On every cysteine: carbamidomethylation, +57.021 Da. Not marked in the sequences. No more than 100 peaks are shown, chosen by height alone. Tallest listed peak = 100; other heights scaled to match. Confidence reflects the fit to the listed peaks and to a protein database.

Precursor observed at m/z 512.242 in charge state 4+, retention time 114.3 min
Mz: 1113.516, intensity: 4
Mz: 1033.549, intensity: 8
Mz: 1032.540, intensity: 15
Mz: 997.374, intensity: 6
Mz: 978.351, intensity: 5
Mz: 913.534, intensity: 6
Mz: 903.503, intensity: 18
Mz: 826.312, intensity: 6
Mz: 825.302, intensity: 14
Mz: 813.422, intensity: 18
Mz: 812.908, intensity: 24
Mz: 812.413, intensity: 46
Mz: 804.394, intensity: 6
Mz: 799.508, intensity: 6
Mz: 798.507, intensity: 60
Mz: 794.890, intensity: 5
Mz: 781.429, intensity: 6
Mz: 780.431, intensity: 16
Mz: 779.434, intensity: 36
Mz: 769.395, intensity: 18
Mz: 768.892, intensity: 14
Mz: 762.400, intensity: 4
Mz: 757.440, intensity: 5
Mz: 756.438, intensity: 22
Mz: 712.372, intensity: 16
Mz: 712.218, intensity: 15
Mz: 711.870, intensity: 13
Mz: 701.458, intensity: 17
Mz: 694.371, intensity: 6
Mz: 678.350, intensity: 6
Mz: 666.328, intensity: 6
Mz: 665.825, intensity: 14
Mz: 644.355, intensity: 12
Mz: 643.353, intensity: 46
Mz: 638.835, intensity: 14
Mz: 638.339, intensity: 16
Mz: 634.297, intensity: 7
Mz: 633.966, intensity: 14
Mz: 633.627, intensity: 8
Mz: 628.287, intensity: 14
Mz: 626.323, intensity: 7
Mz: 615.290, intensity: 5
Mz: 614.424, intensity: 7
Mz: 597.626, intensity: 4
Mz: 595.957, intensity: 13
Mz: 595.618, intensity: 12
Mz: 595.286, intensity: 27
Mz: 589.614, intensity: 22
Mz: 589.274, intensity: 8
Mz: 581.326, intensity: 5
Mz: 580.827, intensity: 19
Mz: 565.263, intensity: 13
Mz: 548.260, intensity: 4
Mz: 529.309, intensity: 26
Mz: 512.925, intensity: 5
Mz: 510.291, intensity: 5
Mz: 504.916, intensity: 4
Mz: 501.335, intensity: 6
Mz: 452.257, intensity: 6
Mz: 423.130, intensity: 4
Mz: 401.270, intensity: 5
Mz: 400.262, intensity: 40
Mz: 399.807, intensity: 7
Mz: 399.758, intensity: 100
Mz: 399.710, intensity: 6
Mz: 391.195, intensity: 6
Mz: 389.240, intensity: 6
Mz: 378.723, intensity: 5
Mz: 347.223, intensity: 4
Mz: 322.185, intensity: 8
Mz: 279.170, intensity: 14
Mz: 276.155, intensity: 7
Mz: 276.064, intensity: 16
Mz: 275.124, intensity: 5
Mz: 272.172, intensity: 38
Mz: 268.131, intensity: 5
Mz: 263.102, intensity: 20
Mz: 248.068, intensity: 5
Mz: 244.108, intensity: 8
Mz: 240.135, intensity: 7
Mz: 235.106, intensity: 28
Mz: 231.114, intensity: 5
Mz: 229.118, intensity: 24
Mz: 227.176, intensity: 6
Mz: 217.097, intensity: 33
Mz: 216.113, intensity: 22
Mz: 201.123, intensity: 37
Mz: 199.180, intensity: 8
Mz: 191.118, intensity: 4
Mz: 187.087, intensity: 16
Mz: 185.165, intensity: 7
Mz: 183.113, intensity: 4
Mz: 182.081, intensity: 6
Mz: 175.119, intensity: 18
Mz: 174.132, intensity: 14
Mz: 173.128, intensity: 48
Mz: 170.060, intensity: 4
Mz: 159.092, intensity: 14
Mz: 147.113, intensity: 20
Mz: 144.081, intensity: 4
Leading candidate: FDCSNFDKEFLNEKPR (prob. 0.99)
PTMs: only the fixed ones
Formula: C90H132N24O29S
Calculated monoisotopic mass: 2044.9313 Da
Intensity explained: 39%
Source protein: Protein kinase C theta type (PRKCQ, Q04759)
Observed mass: 2044.939 Da
Peaks accounted for: y5 (643.353); y13 2+ (812.413); y2 (272.172); a2 (235.106); y14 3+ (595.286); y4 (529.309); y13 2+ isotope (812.908); y6 (756.438); b2 (263.102); y9 2+ (580.827); y1 (175.119); y12 2+ isotope (769.395); y7 (903.503); y11 2+ isotope (712.372); y10 2+ (638.339); y8 (1032.540); y12 2+ (768.892); y10 2+ isotope (638.835); y15 3+ isotope (633.966); y11 2+ (711.870); y14 3+ 2nd isotope (595.957); y5 isotope (644.355); y14 3+ isotope (595.618); y8 isotope (1033.549); y5 2+ (322.185); y15 3+ (633.627); y5-NH3 (626.323); y15 3+ 2nd isotope (634.297); y7 2+ (452.257); int. FDK (391.195); b8-NH3 (997.374); y9 2+ isotope (581.326); y6 isotope (757.440); y6 2+ (378.723); b3 (423.130)

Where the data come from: Sampled organism(s): Homo sapiens. Fragmentation used: HCD.